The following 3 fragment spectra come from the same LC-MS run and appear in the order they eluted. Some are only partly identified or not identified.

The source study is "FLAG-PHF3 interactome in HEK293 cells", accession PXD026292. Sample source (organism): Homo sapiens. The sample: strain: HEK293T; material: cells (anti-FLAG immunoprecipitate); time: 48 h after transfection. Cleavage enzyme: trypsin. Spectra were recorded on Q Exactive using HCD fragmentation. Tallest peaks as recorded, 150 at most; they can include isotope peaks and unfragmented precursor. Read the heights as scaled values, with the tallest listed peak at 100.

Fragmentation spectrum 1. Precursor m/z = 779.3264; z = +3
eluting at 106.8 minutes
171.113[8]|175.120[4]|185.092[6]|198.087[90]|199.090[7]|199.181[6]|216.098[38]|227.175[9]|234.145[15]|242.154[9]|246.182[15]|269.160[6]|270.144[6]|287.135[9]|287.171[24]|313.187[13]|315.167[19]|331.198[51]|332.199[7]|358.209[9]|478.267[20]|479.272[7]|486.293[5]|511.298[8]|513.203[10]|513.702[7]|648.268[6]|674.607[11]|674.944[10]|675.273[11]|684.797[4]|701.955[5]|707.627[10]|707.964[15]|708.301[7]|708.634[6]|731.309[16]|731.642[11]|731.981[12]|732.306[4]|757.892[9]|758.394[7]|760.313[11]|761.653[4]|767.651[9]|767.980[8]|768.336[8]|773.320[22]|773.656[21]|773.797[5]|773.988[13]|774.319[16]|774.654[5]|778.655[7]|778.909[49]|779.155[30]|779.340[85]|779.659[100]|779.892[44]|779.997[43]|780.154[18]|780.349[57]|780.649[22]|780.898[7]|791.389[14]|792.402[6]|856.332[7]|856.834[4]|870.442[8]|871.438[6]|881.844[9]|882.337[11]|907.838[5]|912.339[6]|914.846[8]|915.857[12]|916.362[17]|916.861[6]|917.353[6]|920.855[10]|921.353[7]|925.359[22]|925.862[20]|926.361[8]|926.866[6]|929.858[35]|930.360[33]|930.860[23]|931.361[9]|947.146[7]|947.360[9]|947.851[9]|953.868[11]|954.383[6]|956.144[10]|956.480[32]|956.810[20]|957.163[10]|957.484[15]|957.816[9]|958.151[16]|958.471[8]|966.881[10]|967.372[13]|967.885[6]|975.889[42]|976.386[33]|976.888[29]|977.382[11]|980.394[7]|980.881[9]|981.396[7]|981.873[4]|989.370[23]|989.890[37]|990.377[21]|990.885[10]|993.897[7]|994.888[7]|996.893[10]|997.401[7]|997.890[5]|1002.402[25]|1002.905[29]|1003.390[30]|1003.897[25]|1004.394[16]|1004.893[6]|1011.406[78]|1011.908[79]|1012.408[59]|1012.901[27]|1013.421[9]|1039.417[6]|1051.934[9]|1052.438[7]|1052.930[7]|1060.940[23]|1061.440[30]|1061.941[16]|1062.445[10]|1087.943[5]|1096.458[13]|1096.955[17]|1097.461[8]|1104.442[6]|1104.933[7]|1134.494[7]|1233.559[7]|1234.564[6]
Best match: GSAVATSHFEVGNTC[Methylthio]PSEFPSK and a calcium ion in place of two protons (+37.947 Da), position not fixed by the fragments
Probability: 0.90
Observed mass: 2334.957 Da
Peak labels: 171.113 = int AV, 185.092 = int PS, 198.087 = b3-H2O, 199.090 = b3-H2O iso1, 216.098 = b3, 234.145 = y2, 287.171 = a4, 313.187 = y3-H2O, 315.167 = b4, 331.198 = y3, 332.199 = y3 iso1, 478.267 = y4, 479.272 = y4 iso1, 513.203 = b10++, 513.702 = b10++ iso1, 648.268 = b13++, 707.627 = y19+++, 707.964 = y19+++ iso1, 708.301 = y19+++ iso2, 708.634 = y19+++ iso3, 731.309 = y20+++, 731.642 = y20+++ iso1, 731.981 = y20+++ iso2, 773.320 = prec-H2O+++, 773.656 = prec-H2O+++ iso1, 773.988 = prec-H2O+++ iso2, 774.319 = prec-H2O+++ iso3, 791.389 = y7, 856.332 = b17-H2O++, 856.834 = b17-H2O++ iso1, 881.844 = y15++, 916.362 = y16-H2O++, 916.861 = y16-H2O++ iso1, 920.855 = b18-H2O++, 921.353 = b18-H2O++ iso1, 925.359 = y16++, 925.862 = y16++ iso1, 926.361 = y16++ iso2, 926.866 = y16++ iso3, 929.858 = b18++, 930.360 = b18++ iso1, 930.860 = b18++ iso2, 931.361 = b18++ iso3, 966.881 = y17-H2O++, 967.372 = y17-NH3++, 975.889 = y17++, 976.386 = y17++ iso1, 976.888 = y17++ iso2, 977.382 = y17++ iso3, 994.888 = b19-NH3++, 1002.402 = y18-H2O++, 1002.905 = y18-H2O++ iso1, 1003.390 = b19++, 1003.897 = b19++ iso1, 1004.394 = b19++ iso2, 1004.893 = b19++ iso3, 1011.406 = y18++, 1011.908 = y18++ iso1, 1012.408 = y18++ iso2, 1012.901 = y18++ iso3, 1060.940 = y19++, 1061.440 = y19++ iso1, 1061.941 = y19++ iso2, 1062.445 = y19++ iso3, 1087.943 = y20-NH3++, 1096.458 = y20++, 1096.955 = y20++ iso1, 1097.461 = y20++ iso2

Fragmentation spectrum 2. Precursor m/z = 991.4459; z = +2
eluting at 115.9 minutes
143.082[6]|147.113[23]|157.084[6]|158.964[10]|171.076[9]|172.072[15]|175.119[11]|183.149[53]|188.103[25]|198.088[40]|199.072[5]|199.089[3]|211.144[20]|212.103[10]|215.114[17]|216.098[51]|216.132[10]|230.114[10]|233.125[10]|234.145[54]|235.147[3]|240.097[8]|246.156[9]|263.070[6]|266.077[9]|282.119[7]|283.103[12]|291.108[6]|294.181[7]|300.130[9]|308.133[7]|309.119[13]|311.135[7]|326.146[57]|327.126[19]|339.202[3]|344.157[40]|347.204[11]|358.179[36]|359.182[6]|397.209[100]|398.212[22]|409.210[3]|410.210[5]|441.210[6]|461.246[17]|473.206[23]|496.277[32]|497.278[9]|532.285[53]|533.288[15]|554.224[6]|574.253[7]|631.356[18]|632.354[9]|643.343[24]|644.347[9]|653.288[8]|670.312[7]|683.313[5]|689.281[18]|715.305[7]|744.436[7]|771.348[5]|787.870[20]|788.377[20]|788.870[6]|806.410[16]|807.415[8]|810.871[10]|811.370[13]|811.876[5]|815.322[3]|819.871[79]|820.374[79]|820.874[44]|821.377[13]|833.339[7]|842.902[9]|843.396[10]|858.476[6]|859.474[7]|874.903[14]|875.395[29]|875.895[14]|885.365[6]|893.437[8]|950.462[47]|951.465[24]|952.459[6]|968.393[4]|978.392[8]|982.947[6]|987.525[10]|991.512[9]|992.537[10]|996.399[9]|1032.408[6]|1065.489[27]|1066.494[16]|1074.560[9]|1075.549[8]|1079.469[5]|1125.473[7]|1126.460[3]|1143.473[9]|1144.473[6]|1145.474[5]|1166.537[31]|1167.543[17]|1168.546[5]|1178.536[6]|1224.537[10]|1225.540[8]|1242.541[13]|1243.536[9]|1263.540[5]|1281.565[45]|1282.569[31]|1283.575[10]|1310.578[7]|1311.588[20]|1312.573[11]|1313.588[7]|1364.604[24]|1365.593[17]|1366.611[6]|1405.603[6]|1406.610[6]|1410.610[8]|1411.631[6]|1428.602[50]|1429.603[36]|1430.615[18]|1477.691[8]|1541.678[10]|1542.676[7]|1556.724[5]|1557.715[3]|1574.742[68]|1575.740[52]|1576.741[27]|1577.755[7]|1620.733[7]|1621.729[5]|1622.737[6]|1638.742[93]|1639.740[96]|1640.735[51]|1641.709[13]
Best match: GNIDGNVSC[Trioxidation]SENLVANTAR
Probability: 0.40
Observed mass: 1980.877 Da
Peak labels: 172.072 = b2, 175.119 = y1, 246.156 = y2, 347.204 = y3, 461.246 = y4, 532.285 = y5, 533.288 = y5 iso1, 554.224 = b6-NH3, 631.356 = y6, 632.354 = y6 iso1, 653.288 = b7-NH3, 670.312 = b7, 744.436 = y7, 858.476 = y8, 982.947 = prec-NH3++, 987.525 = y9, 1074.560 = y10, 1312.573 = y12, 1411.631 = y13

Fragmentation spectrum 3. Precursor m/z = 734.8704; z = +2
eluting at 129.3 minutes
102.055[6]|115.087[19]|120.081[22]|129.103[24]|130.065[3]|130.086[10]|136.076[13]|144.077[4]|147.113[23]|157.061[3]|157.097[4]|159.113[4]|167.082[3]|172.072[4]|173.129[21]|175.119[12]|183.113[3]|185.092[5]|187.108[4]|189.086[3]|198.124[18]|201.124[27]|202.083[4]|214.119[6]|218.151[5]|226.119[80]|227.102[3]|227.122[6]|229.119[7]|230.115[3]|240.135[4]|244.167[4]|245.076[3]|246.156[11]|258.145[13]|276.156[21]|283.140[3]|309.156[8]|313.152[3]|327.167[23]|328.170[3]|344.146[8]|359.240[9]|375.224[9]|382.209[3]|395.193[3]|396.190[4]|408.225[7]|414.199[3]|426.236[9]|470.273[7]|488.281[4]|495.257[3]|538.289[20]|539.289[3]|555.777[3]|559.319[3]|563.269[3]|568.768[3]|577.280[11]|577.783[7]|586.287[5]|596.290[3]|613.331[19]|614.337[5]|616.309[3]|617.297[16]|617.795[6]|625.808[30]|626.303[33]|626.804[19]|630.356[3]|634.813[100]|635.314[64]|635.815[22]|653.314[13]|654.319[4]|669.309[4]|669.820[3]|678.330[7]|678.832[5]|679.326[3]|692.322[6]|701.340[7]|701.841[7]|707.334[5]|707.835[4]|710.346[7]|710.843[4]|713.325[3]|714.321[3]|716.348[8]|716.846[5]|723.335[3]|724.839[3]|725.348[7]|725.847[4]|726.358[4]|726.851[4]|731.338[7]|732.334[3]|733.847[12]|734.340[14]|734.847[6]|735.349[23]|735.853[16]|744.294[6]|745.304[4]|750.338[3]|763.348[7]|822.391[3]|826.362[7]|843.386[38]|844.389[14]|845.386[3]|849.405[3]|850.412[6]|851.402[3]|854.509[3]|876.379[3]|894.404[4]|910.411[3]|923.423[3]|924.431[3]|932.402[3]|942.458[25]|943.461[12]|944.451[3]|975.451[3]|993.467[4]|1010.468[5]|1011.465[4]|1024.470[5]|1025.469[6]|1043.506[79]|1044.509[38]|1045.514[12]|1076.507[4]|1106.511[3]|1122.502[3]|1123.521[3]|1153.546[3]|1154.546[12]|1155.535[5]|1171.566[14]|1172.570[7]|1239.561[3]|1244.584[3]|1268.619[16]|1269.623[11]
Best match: ISPQTVW[Trp->Kynurenin]DYVEK
Probability: 0.90
Formula: C67H101N15O22 | Theoretical neutral mass: 1467.7246 Da | Observed mass: 1467.726 Da
Peak labels: 102.055 = immonium E, 129.103 = y1-H2O, 130.086 = y1-NH3, 136.076 = immonium Y, 147.113 = y1, 157.097 = int SP-CO, 167.082 = int SP-H2O, 173.129 = a2, 183.113 = b2-H2O, 185.092 = int SP, 198.124 = int PQ-CO, 201.124 = b2, 226.119 = int PQ, 227.122 = int PQ iso1, 229.119 = int VE, 230.115 = int QT, 258.145 = y2-H2O, 276.156 = y2, 309.156 = int PQT-H2O, 313.152 = int SPQ, 327.167 = int PQT, 328.170 = int PQT iso1, 375.224 = y3, 408.225 = b4-H2O, 414.199 = int SPQT, 426.236 = b4, 538.289 = y4, 539.289 = y4 iso1, 577.280 = y9-H2O++, 577.783 = y9-H2O++ iso1, 586.287 = y9++, 616.309 = int PQTVW[Trp->Kynurenin], 625.808 = y10-H2O++, 626.303 = y10-NH3++, 626.804 = y10-NH3++ iso1, 634.813 = y10++, 635.314 = y10++ iso1, 635.815 = y10++ iso2, 653.314 = y5, 654.319 = y5 iso1, 669.820 = y11-NH3++, 678.330 = y11++, 678.832 = y11++ iso1, 731.338 = int PQTVW[Trp->Kynurenin]D, 826.362 = y6-NH3, 843.386 = y6, 844.389 = y6 iso1, 845.386 = y6 iso2, 942.458 = y7, 943.461 = y7 iso1, 1043.506 = y8, 1044.509 = y8 iso1, 1045.514 = y8 iso2, 1076.507 = b9-H2O, 1153.546 = y9-H2O, 1154.546 = y9-NH3, 1171.566 = y9, 1172.570 = y9 iso1, 1268.619 = y10, 1269.623 = y10 iso1